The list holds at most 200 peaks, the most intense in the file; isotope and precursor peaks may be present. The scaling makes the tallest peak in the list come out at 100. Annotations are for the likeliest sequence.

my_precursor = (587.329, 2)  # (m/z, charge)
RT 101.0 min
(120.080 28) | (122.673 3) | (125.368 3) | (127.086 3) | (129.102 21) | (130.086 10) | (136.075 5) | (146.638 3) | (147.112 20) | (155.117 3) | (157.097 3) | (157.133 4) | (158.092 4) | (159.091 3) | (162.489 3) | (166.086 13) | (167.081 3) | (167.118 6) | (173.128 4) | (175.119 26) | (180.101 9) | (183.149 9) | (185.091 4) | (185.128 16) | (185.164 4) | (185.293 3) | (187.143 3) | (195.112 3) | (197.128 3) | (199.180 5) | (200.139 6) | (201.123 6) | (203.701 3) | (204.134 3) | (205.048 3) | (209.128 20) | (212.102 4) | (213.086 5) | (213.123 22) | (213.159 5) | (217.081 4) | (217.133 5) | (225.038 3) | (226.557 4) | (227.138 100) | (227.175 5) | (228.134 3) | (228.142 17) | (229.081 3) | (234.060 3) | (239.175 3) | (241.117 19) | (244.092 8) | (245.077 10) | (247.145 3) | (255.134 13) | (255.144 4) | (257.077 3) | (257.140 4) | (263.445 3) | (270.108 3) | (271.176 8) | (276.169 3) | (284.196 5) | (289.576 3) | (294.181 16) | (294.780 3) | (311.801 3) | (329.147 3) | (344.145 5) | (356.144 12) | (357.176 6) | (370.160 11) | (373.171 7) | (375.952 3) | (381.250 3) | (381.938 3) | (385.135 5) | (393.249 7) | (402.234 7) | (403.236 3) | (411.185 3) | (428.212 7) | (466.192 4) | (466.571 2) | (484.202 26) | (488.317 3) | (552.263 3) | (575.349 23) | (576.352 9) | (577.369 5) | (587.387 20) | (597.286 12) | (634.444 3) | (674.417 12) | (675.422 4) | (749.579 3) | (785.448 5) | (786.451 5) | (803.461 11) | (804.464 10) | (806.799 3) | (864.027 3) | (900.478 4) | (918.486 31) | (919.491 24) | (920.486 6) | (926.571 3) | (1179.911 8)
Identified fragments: 147.11: y1 +K | 294.18: y2 +F | 393.25: y3 +V | 577.37: y5 +AI | 241.12: b2 +[+26.0157]-VD | 356.14: b3 +D | 484.20: b4 +Q | 597.29: b5 +I | 129.10: y1-H2O | 130.09: y1-NH3 | 276.17: y2-H2O | 466.19: b4-H2O | 213.12: a2 | 284.20: int(AIV) | 357.18: int(DQI) | 428.21: int(DQIA) | 120.08: imm(F)
Likeliest peptide: [+26.0157]-VDDQIAIVFK, fairly confident, 90%
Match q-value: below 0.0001; Precursor neutral mass: 1172.643 Da

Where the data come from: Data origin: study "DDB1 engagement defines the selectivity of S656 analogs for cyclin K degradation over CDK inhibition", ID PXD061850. The biological material was derived from Homo sapiens. Sample details: strain: OCI-AML5; material: cells. Cleavage enzyme: trypsin. Acquisition details: instrument Q Exactive HF, fragmentation HCD.